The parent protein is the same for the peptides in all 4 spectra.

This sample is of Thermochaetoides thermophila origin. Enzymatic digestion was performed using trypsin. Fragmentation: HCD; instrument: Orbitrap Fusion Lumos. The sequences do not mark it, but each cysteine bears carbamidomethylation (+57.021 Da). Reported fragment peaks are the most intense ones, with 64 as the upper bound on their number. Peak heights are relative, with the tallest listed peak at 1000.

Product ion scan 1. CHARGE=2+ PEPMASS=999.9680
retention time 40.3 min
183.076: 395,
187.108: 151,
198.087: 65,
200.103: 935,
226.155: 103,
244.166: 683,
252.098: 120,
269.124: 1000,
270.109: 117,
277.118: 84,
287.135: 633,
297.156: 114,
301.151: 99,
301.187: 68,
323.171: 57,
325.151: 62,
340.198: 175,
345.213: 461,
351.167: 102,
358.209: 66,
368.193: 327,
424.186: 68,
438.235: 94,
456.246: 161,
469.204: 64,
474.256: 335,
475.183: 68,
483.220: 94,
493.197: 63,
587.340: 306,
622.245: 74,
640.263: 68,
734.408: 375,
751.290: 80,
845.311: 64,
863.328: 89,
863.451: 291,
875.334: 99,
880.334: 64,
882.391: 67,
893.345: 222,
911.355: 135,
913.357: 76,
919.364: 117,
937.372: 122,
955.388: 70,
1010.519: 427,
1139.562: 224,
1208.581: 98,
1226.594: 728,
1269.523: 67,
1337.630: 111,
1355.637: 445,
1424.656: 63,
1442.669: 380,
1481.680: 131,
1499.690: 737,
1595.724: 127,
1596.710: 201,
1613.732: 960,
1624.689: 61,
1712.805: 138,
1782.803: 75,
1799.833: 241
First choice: AQSVNGSESEFEFIETPK
Confidence: almost certain, 99%
Marked peaks:
269.124,b3-H2O
1613.732,y14
200.103,b2
1499.690,y13
1226.594,y10
244.166,y2
287.135,b3
345.213,y3
1355.637,y11
1010.519,y8
183.076,b2-NH3
1442.669,y12
734.408,y6
474.256,y4
368.193,b4-H2O
587.340,y5
863.451,y7
1799.833,y16
1139.562,y9
1596.710,y14-NH3
456.246,y4-H2O
187.108,internal SV
1712.805,y15
1481.680,y13-H2O
1595.724,y14-H2O
270.109,b3-NH3
1337.630,y11-H2O
226.155,y2-H2O
301.151,internal SVN
1208.581,y10-H2O
483.220,b5-NH3
277.118,internal EF
1782.803,y16-NH3
424.186,internal FEF
1424.656,y12-H2O

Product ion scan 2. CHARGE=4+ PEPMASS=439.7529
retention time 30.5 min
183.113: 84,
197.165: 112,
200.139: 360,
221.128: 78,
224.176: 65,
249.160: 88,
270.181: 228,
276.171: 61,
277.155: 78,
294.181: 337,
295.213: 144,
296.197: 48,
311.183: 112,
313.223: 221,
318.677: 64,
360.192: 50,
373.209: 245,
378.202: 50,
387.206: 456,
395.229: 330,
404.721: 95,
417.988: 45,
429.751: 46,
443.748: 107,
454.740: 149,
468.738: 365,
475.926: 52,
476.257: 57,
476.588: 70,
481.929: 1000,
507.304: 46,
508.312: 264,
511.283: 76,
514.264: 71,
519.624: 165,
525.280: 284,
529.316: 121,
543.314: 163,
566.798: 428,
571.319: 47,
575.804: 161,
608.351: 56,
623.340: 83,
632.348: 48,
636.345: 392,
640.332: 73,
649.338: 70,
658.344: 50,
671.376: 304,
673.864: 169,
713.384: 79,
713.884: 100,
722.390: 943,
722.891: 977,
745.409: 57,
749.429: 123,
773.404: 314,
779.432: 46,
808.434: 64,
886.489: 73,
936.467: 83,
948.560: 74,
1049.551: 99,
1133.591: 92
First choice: AKLPGRPVEHYLTFK
Confidence: almost certain, 99%
Marked peaks:
481.929,y12(3+)
722.891,y12(2+) M+1
722.390,y12(2+)
636.345,y10-H2O(2+)
200.139,b2
294.181,y2
395.229,y3
671.376,y5
508.312,y4
313.223,b3
673.864,y11(2+)
519.624,y13(3+)
543.314,b10(2+)
295.213,b3-H2O
311.183,internal PGR
713.884,y12-NH3(2+)
404.721,y6(2+)
1133.591,y9
183.113,b2-NH3
713.384,y12-H2O(2+)
277.155,y2-NH3
948.560,b9
808.434,y6
276.171,y2-H2O
378.202,y3-NH3
296.197,b3-NH3
507.304,internal PGRPV

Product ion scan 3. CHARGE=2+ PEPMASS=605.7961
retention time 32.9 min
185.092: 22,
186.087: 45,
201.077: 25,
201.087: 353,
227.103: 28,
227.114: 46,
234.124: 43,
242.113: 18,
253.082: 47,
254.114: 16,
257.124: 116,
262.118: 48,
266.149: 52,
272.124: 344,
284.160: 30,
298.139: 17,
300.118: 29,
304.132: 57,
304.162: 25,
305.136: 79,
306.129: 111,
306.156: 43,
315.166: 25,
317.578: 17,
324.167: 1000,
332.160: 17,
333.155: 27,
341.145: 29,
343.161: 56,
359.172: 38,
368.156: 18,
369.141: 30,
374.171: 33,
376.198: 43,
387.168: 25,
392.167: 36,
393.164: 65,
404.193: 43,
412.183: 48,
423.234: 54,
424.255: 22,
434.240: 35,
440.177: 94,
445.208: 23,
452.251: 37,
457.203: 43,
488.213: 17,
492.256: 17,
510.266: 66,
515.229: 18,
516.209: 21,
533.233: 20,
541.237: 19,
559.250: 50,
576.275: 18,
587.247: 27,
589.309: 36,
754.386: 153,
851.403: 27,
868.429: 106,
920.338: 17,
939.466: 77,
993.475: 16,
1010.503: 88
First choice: AEAANFPSVPAH
Confidence: almost certain, 99%
Marked peaks:
324.167,y3
201.087,b2
272.124,b3
754.386,y7
257.124,internal AAN
868.429,y8
440.177,b5-NH3
1010.503,y10
939.466,y9
510.266,y5
343.161,b4
423.234,y4
266.149,internal PSV-H2O
262.118,internal NF
227.114,y2
186.087,internal AN
234.124,internal NF-CO
457.203,b5
404.193,internal AANF
306.156,y3-H2O
359.172,internal NFP
452.251,internal PSVPA
589.309,y6-H2O
284.160,internal PSV
587.247,b6-NH3
333.155,internal ANF
851.403,y8-NH3
304.162,y6(2+)
315.166,a4
185.092,internal PS
492.256,y5-H2O
332.160,internal FPS
993.475,y10-NH3
254.114,b3-H2O

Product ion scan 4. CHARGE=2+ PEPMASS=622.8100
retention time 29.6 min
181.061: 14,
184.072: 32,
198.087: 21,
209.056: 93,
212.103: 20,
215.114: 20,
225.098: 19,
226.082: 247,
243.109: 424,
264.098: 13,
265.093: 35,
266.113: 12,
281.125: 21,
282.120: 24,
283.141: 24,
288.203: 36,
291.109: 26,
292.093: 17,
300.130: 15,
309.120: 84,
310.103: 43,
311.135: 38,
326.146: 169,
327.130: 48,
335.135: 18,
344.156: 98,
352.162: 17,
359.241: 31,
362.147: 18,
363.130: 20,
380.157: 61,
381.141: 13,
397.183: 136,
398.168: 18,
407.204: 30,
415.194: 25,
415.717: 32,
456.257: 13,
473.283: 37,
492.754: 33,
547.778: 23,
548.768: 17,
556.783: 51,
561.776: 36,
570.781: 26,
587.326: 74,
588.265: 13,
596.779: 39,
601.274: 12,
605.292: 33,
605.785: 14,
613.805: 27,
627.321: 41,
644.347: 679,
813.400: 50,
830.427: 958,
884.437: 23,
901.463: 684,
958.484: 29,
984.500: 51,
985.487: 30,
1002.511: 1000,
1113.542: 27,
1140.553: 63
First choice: NQTAWGNNALR
Confidence: almost certain, 99%
Marked peaks:
1002.511,y9
830.427,y7
901.463,y8
644.347,y6
243.109,b2
226.082,b2-NH3
326.146,b3-H2O
397.183,b4-H2O
344.156,b3
587.326,y5
556.783,y10-H2O(2+)
984.500,y9-H2O
813.400,y7-NH3
327.130,b3-NH3
627.321,y6-NH3
473.283,y4
288.203,y2
492.754,y9-H2O(2+)
415.717,y7(2+)
359.241,y3
985.487,y9-NH3
407.204,y7-NH3(2+)
1113.542,y10-NH3
613.805,precursor-H2O(2+)
415.194,b4
884.437,y8-NH3
215.114,a2
225.098,b2-H2O
398.168,b4-NH3
300.130,internal NNA
456.257,y4-NH3
601.274,b5

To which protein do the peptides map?
sphingolipid C(9)-methyltransferase (CTHT_0071450, G0SFN1, Chaetomium thermophilum).

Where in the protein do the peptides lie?
AQSVNGSESEFEFIETPK (4-21), AKLPGRPVEHYLTFK (115-129), NQTAWGNNALR (294-304), AEAANFPSVPAH (516-527).

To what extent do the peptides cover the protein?
11% of the protein: 56 of 527 residues.